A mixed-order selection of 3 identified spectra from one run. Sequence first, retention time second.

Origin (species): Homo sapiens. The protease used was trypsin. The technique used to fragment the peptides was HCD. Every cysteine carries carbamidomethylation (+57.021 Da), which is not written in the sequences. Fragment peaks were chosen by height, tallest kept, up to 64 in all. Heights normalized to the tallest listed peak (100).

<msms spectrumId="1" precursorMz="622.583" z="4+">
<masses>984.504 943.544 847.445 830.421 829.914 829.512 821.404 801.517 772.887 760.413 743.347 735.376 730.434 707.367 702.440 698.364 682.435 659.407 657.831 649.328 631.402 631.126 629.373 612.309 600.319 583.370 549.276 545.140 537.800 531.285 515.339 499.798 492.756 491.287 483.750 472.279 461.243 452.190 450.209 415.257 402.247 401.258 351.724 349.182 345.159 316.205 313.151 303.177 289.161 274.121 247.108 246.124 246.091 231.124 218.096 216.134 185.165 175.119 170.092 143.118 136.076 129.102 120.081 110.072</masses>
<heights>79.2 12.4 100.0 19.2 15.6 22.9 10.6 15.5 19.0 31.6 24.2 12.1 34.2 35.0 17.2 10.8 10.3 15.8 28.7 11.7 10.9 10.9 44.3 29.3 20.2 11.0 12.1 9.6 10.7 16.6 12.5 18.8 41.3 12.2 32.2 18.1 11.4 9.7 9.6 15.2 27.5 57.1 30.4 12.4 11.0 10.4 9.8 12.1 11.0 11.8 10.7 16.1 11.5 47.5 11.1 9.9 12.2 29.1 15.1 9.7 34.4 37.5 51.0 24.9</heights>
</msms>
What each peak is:
m/z 110.072: immonium H
m/z 120.081: immonium F
m/z 175.119: y1
m/z 216.134: int(SK)
m/z 218.096: int(NM-CO)
m/z 246.091: int(NM)
m/z 289.161: y2
m/z 345.159: int(VNM)
m/z 402.247: y3
m/z 415.257: b8^2
m/z 472.279: b9^2
m/z 483.750: y8-H2O^2
m/z 492.756: y8^2
m/z 537.800: b10^2
m/z 600.319: y10^2
m/z 629.373: y5
m/z 631.402: a6
m/z 649.328: y11-NH3^2
m/z 657.831: y11^2
m/z 659.407: b6
m/z 698.364: y12-H2O^2
m/z 702.440: a7
m/z 707.367: y12^2
m/z 730.434: b7
m/z 760.413: y6
m/z 772.887: y13^2
m/z 821.404: y14-NH3^2
m/z 829.512: b8
m/z 829.914: y14^2
m/z 830.421: y7-NH3
m/z 847.445: y7
m/z 943.544: b9
m/z 984.504: y8
Interpretation: FGKRGLAVNMVDSKHSMNILNR [0.99]
Retention time: 34.2 min

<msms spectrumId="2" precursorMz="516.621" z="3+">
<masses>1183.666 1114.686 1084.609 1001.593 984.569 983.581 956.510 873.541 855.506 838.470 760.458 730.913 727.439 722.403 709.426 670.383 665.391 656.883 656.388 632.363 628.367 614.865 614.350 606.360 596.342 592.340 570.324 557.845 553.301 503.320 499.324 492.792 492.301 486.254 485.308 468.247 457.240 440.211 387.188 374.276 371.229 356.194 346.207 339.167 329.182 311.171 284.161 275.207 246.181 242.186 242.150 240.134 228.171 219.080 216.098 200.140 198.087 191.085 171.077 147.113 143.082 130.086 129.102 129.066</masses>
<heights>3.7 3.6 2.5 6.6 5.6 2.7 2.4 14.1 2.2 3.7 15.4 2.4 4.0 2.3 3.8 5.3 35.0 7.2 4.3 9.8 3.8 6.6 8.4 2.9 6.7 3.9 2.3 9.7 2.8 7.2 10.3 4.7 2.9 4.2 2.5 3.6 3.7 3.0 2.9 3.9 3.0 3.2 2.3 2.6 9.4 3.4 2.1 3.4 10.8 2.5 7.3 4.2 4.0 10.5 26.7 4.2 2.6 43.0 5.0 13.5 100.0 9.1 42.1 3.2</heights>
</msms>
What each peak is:
m/z 129.102: y1-H2O
m/z 130.086: y1-NH3
m/z 147.113: y1
m/z 191.085: a2
m/z 198.087: int(TN-H2O)
m/z 216.098: int(TN)
m/z 219.080: b2
m/z 228.171: y2-H2O
m/z 242.150: int(LQ)
m/z 242.186: int(IK)
m/z 246.181: y2
m/z 311.171: int(TNL-H2O)
m/z 329.182: int(TNL)
m/z 356.194: int(NLQ)
m/z 371.229: int(IKE)
m/z 374.276: y3
m/z 387.188: int(KEE)
m/z 457.240: int(TNLQ)
m/z 485.308: y4-H2O
m/z 486.254: int(EEKV)
m/z 492.301: y8-H2O^2
m/z 492.792: y8-NH3^2
m/z 503.320: y4
m/z 557.845: y9^2
m/z 606.360: y10-NH3^2
m/z 614.350: y5-H2O
m/z 614.865: y10^2
m/z 632.363: y5
m/z 656.388: y11-H2O^2
m/z 656.883: y11-NH3^2
m/z 665.391: y11^2
m/z 722.403: y12-NH3^2
m/z 730.913: y12^2
m/z 760.458: y6
m/z 873.541: y7
m/z 983.581: y8-H2O
m/z 984.569: y8-NH3
m/z 1001.593: y8
m/z 1114.686: y9
Interpretation: SMTNLQIKEEKVK [0.99]
Retention time: 26.0 min

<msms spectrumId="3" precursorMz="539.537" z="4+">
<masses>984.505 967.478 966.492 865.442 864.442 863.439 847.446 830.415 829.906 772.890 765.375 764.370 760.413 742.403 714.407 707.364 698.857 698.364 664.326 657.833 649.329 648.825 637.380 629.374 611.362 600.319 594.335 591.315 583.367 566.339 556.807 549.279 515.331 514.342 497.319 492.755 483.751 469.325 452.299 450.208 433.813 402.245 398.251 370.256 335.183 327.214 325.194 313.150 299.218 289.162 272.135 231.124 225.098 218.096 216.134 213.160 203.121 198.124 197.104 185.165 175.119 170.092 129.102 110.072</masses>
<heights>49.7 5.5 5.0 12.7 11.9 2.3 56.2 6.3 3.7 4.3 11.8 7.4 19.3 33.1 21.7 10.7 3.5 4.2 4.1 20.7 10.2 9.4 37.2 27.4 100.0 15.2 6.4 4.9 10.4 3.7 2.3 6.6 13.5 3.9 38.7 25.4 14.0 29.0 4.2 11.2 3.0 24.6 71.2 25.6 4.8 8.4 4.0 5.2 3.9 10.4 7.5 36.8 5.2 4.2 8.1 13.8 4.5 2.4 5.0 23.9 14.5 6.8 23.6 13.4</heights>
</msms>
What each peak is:
m/z 110.072: immonium H
m/z 175.119: y1
m/z 197.104: b2-NH3
m/z 198.124: int(SK-H2O)
m/z 216.134: int(SK)
m/z 225.098: int(HS)
m/z 272.135: y2-NH3
m/z 289.162: y2
m/z 299.218: a3
m/z 327.214: b3
m/z 370.256: a4
m/z 398.251: b4
m/z 402.245: y3
m/z 469.325: a5
m/z 483.751: y8-H2O^2
m/z 492.755: y8^2
m/z 497.319: b5
m/z 515.331: y4
m/z 556.807: y9^2
m/z 583.367: a6
m/z 591.315: y10-H2O^2
m/z 594.335: b6-NH3
m/z 600.319: y10^2
m/z 611.362: b6
m/z 629.374: y5
m/z 648.825: y11-H2O^2
m/z 649.329: y11-H2O^2 13C
m/z 657.833: y11^2
m/z 698.364: b13^2
m/z 698.857: y12-NH3^2
m/z 707.364: y12^2
m/z 714.407: a7
m/z 742.403: b7
m/z 760.413: y6
m/z 764.370: y13-NH3^2
m/z 772.890: y13^2
m/z 829.906: y14^2
m/z 830.415: y7-NH3
m/z 847.446: y7
m/z 966.492: y8-H2O
m/z 967.478: y8-NH3
m/z 984.505: y8
Interpretation: RGLAVNMVDSKHSMNILNR [0.99]
Retention time: 34.2 min